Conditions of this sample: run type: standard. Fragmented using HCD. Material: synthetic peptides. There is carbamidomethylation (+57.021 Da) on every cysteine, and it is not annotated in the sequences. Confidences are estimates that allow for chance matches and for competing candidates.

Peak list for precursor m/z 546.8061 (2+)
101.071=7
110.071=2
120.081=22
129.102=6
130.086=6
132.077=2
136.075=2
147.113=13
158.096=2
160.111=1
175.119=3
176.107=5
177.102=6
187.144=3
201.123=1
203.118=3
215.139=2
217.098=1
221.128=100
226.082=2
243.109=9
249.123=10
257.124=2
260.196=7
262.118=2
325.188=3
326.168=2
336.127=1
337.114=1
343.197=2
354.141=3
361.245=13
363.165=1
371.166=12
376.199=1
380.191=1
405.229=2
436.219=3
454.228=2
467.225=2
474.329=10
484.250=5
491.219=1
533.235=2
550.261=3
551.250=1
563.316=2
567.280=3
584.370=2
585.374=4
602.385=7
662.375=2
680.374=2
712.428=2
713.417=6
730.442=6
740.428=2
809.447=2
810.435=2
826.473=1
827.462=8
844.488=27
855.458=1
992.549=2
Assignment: TFNQQLTLK
Certainty: 99%
Runners-up: none close
Molecular formula: C49H81N13O15; Mass error: +0.1 ppm; Explained intensity: 79%
What each peak is: {"imm(Q)": 101.071, "imm(F)": 120.081, "y1-H2O": 129.102, "y1-NH3": 130.086, "y1": 147.113, "int LT-CO": 187.144, "int LT": 215.139, "a2": 221.128, "int NQ": 243.109, "b2": 249.123, "int QQ": 257.124, "y2": 260.196, "int FN": 262.118, "int QLT-H2O": 325.188, "int QLT": 343.197, "y3": 361.245, "b3": 363.165, "int NQQ": 371.166, "y4": 474.329, "int NQQL": 484.250, "b4": 491.219, "y5-H2O": 584.370, "y5": 602.385, "y6-H2O": 712.428, "y6-NH3": 713.417, "y6": 730.442, "y7-H2O": 826.473, "y7-NH3": 827.462, "y7": 844.488}